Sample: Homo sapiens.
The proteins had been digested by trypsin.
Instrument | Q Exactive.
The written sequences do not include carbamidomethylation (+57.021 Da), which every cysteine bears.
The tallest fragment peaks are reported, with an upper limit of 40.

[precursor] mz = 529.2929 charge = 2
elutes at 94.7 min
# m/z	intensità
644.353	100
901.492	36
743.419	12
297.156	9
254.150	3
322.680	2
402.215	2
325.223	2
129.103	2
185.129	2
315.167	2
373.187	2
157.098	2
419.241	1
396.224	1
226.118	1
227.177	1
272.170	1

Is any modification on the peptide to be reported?
Yes, list carbamylation on the N-terminus.

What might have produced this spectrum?
(carb)-LGTVPQFPR (probable)

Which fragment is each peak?
644.353 is y5 | 901.492 is y8 | 743.419 is y6 | 297.156 is b3-H2O | 322.680 is y5^2 | 402.215 is y3-NH3 | 129.103 is a1 | 315.167 is b3 | 373.187 is int PQF | 157.098 is b1 | 419.241 is y3 | 396.224 is b4-H2O | 226.118 is int PQ | 272.170 is y2